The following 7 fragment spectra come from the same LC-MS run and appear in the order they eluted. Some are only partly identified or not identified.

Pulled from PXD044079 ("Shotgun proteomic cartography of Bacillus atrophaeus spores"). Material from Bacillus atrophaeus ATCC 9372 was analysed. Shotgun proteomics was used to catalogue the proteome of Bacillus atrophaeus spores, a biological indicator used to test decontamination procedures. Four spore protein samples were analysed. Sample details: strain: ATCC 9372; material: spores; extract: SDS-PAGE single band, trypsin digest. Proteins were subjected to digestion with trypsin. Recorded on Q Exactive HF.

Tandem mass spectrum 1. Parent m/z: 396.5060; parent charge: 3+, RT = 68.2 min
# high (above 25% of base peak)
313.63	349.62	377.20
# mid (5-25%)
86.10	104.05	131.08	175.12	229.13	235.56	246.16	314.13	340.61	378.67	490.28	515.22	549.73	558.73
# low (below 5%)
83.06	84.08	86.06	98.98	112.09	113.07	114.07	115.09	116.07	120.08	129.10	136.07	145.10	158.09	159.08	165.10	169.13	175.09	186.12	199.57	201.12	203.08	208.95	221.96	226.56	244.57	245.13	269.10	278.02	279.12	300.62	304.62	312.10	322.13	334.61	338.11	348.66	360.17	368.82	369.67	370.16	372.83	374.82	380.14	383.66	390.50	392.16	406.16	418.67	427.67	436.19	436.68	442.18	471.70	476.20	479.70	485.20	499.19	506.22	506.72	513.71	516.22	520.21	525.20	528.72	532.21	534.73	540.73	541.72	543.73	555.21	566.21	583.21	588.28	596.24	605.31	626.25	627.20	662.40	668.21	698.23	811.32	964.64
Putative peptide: ASSADIDLMAR + a calcium ion in place of two protons (+37.947 Da) (site open) - 90%
Ion assignments: 175.12 y(1); 246.16 y(2); 377.20 y(3); 490.28 y(4); 605.31 y(5); 436.19 y(7)(2+); 471.70 y(8)(2+); 515.22 y(9)(2+); 558.73 y(10)(2+); 372.83 y(10)(3+); 159.08 b(2); 698.23 b(7); 811.32 b(8); 158.09 y(1)-NH3; 229.13 y(2)-NH3; 360.17 y(3)-NH3; 588.28 y(5)-NH3; 427.67 y(7)-NH3(2+); 506.22 y(9)-H2O(2+); 549.73 y(10)-H2O(2+); 131.08 a(2); 390.50 precursor-H2O(3+); 175.09 int MA-CO; 203.08 int MA; 245.13 int LM; 86.10 L/I immonium; 104.05 M immonium; 112.09 R-NH3 immonium; 506.72 y(9)-H2O(2+) M+1

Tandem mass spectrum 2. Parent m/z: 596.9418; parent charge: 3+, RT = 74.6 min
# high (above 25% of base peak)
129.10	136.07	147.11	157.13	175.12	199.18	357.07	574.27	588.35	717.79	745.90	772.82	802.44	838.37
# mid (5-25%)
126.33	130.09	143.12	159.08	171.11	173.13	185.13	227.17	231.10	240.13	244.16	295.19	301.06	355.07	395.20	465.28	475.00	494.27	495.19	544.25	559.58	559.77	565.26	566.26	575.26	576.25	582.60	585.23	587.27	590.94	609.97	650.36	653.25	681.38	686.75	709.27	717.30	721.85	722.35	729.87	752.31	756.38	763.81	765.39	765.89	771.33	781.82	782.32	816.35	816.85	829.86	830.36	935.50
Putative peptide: LLEHETFVSGEFNTK + a calcium ion in place of two protons (+37.947 Da) (site open) - 40%; alternatively anything else - 60%
Ion assignments: 147.11 y(1); 717.30 y(12)(2+); 781.82 y(13)(2+); 838.37 y(14)(2+); 227.17 b(2); 576.25 b(10)(2+); 771.33 b(13)(2+); 129.10 y(1)-H2O; 130.09 y(1)-NH3; 772.82 y(13)-H2O(2+); 829.86 y(14)-NH3(2+); 199.18 a(2); 590.94 precursor-H2O(3+); 782.32 y(13)(2+) M+1; 830.36 y(14)-NH3(2+) M+1

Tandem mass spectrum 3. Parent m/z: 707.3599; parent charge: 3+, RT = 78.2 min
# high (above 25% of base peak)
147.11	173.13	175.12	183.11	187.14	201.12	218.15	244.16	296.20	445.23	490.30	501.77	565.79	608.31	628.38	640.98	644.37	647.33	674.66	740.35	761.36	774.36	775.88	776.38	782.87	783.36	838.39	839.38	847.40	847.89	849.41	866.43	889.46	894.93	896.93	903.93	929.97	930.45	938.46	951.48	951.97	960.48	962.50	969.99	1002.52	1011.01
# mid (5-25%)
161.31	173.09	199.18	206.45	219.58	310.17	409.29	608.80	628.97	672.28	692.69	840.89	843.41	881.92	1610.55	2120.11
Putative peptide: VTLIEANQVLNGTTAHTTAK and a calcium ion in place of two protons (+37.947 Da), position not fixed by the fragments - 40%; alternatively anything else - 60%
Ion assignments: 147.11 y(1); 218.15 y(2); 847.40 y(16)(2+); 903.93 y(17)(2+); 960.48 y(18)(2+); 1011.01 y(19)(2+); 201.12 b(2); 951.97 b(18)(2+); 838.39 y(16)-H2O(2+); 894.93 y(17)-H2O(2+); 951.48 y(18)-H2O(2+); 183.11 b(2)-H2O; 296.20 b(3)-H2O; 409.29 b(4)-H2O; 761.36 b(7)-H2O; 173.13 a(2)

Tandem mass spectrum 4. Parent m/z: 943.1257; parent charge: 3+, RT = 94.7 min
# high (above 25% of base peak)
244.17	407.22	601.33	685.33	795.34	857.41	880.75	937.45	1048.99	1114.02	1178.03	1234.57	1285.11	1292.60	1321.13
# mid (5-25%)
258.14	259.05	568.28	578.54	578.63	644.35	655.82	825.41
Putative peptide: SVATLEEKNELQDEMIDRFGNYPK selected as M+1 - 90%
Ion assignments: 244.17 y(2); 407.22 y(3); 685.33 y(11)(2+); 1048.99 y(17)(2+); 1178.03 y(19)(2+); 1234.57 y(20)(2+); 1285.11 y(21)(2+); 880.75 y(22)(3+); 258.14 b(3); 601.33 b(6)

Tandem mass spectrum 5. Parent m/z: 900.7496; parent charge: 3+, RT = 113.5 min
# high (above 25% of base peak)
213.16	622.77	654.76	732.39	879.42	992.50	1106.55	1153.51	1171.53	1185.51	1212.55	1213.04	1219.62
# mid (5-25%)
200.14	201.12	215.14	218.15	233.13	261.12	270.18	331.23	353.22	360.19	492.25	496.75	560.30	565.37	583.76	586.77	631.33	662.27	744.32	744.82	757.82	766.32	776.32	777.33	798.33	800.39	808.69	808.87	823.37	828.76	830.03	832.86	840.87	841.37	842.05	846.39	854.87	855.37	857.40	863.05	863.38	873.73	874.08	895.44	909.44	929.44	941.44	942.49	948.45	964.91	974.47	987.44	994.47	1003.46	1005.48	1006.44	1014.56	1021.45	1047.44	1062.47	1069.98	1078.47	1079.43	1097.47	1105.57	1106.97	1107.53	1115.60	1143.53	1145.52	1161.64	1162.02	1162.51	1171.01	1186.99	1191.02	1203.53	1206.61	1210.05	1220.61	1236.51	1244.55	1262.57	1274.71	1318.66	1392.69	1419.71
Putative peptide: IVM(ox)GQNLYGYDWTLPYTAGGDLAK with a calcium ion in place of two protons (+37.947 Da); the site is not settled - 90%
Ion assignments: 218.15 y(2); 331.23 y(3); 560.30 y(6); 631.33 y(7); 732.39 y(8); 895.44 y(9); 496.75 y(10)(2+); 1105.57 y(11); 1206.61 y(12); 1392.69 y(13); 854.87 y(15)(2+); 964.91 y(17)(2+); 1021.45 y(18)(2+); 1078.47 y(19)(2+); 1171.01 y(21)(2+); 1244.55 y(22)(2+); 830.03 y(22)(3+); 863.05 y(23)(3+); 213.16 b(2); 360.19 b(3); 992.50 b(9); 200.14 y(2)-H2O; 201.12 y(2)-NH3; 1069.98 y(19)-NH3(2+); 1162.02 y(21)-H2O(2+); 1162.51 y(21)-NH3(2+); 353.22 b(4)-CH4SO; 974.47 b(9)-H2O; 855.37 y(15)(2+) M+1; 863.38 y(23)(3+) M+1

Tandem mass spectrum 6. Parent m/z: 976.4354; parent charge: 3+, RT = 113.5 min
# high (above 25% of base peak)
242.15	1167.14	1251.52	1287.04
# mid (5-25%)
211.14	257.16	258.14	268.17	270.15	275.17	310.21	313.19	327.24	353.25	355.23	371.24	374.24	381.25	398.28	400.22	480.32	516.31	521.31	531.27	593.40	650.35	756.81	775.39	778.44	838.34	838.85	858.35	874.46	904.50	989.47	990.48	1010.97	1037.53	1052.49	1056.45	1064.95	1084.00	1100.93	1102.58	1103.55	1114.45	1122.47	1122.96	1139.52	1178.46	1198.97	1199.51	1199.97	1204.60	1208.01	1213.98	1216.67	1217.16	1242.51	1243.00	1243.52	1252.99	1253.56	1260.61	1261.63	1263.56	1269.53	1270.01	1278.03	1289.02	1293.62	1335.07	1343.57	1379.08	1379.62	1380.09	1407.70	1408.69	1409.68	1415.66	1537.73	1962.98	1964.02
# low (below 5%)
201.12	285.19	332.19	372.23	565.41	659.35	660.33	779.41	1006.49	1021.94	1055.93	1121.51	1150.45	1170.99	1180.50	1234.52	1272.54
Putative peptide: GIAIASGNDSSVAMAEYISGSEEEFVQK plus a calcium ion in place of two protons (+37.947 Da), site not determined - 90%
Ion assignments: 275.17 y(2); 374.24 y(3); 521.31 y(4); 650.35 y(5); 1052.49 y(9); 1139.52 y(10); 1415.66 y(12); 1064.95 y(19)(2+); 1122.47 y(20)(2+); 1208.01 y(22)(2+); 1251.52 y(23)(2+); 1287.04 y(24)(2+); 1343.57 y(25)(2+); 1379.08 y(26)(2+); 242.15 b(3); 355.23 b(4); 257.16 y(2)-H2O; 258.14 y(2)-NH3; 1121.51 y(10)-H2O; 1055.93 y(19)-H2O(2+); 1056.45 y(19)-NH3(2+); 1170.99 y(21)-NH3(2+); 1242.51 y(23)-H2O(2+); 1243.00 y(23)-NH3(2+); 1278.03 y(24)-H2O(2+); 1335.07 y(25)-NH3(2+); 327.24 a(4); 201.12 int IS

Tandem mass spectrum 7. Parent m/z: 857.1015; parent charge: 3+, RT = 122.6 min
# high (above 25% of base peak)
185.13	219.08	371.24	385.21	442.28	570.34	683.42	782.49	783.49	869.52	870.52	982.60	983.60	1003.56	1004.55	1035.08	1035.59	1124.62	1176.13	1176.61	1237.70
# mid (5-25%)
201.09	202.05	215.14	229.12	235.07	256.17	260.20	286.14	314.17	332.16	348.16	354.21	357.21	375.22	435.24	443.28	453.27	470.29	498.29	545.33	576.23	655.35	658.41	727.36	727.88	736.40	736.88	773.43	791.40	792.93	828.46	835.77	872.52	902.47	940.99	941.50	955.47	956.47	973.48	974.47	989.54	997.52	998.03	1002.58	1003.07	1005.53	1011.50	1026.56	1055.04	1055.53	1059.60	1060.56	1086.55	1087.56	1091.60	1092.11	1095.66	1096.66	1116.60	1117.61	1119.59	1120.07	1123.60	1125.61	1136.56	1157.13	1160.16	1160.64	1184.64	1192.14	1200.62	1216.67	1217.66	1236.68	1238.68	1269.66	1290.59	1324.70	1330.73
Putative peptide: AM(ox)LEDISVLTGGEVITEDLGLDLK + a sodium ion in place of a proton (+21.982 Da) (site open) - 40%; alternatively anything else - 60%
Ion assignments: 260.20 y(2); 375.22 y(3); 545.33 y(5); 658.41 y(6); 773.43 y(7); 902.47 y(8); 1116.60 y(10); 791.40 y(15)(2+); 940.99 y(18)(2+); 997.52 y(19)(2+); 1055.04 y(20)(2+); 1176.13 y(22)(2+); 219.08 b(2); 332.16 b(3); 576.23 b(5); 357.21 y(3)-H2O; 470.29 y(4)-H2O; 835.77 precursor-CH4SO(3+); 1055.53 y(20)(2+) M+1; 1117.61 y(10) M+1